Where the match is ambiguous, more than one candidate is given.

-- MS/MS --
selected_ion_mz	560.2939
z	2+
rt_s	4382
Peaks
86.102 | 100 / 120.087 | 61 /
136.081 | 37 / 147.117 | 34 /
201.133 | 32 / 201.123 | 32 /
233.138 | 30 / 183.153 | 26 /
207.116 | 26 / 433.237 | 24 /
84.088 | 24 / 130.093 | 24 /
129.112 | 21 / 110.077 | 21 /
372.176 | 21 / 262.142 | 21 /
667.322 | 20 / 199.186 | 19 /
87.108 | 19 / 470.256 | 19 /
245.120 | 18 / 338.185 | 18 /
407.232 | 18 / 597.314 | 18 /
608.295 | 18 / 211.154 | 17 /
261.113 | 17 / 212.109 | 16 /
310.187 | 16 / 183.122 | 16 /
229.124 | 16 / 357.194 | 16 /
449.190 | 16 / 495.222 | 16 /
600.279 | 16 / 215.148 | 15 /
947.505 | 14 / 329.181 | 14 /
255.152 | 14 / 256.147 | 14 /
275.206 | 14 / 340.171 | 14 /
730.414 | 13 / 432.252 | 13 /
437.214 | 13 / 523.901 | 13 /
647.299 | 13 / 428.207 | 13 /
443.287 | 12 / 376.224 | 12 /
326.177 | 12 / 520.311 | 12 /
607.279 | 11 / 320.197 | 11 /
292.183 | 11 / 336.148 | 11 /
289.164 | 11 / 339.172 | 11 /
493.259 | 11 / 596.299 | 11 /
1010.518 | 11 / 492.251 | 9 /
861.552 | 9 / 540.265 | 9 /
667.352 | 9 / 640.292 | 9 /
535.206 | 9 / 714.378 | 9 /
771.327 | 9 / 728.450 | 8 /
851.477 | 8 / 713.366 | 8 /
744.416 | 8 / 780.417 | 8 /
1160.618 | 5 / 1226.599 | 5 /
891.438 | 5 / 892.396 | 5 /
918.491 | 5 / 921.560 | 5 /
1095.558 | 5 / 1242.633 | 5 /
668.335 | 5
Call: DLFSHLPYK
Posterior probability: 0.90
Mods: none
Error: -2.5 ppm
Bonds covered: 7 of 8
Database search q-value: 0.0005
Observed mass: 1118.573 Da
Residues whose order the peaks leave open: D1-L2
Peak labels:
- y1 +K, 147.117
- y2 +Y, 310.187
- y3 +P, 407.232
- y4 +L, 520.311
- y5++ +H, 329.181
- y6 +S, 744.416
- y7 +F, 891.438
- b2 +DL, 229.124
- b5 +FSH, 600.279
- b6 +L, 713.366
- b6++, 357.194
- a2, 201.123

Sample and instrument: Peptides were produced with trypsin as the protease.